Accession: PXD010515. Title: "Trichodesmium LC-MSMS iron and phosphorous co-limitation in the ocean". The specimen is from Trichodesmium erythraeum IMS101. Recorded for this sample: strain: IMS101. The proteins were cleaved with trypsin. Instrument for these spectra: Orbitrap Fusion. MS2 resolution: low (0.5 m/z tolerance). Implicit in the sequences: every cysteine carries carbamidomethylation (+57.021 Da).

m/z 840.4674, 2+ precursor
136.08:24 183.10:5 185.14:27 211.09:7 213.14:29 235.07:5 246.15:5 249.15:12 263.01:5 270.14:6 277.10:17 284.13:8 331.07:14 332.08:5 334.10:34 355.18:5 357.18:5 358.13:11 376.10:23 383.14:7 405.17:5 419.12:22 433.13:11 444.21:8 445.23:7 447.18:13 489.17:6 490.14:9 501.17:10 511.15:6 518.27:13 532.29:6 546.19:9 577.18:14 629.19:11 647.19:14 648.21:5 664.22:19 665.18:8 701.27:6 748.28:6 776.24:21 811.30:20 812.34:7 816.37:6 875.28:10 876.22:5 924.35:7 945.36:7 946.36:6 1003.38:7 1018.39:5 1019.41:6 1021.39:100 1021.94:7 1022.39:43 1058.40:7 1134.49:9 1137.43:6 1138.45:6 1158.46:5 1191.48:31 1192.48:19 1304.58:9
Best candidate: IVYLGLPLFSSDEVK (very high, 99%)
Monoisotopic mass: 1678.9182 Da
Mass error: +1.2 ppm
Intensity explained: 54%
Bond coverage: 11 of 14
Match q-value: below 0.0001
From protein: ATP-dependent Clp protease proteolytic subunit (Tery_1246, Q116I1)
Protein positions: 35-49
Precursor neutral mass: 1678.920 Da
Residues whose order the peaks leave open: I1-V2, D12-E13, V14-K15
Ions assigned: imm Y 136.08; a2 185.14; b2 213.14; y2 246.15; y3-H2O 357.18; b3-H2O or y3-NH3 358.13; b3 376.10; b4 489.17; y4 490.14; y9^2+ 511.15; a5 518.27; b5 546.19; y5 577.18; y6-NH3 647.19; y6-NH3 M+1 648.21; y6 664.22; y6 M+1 665.18; y7 811.30; y7 M+1 812.34; y8 924.35; y9-H2O 1003.38; y9 1021.39; y10 1134.49; y11 1191.48; y11 M+1 1192.48; y12 1304.58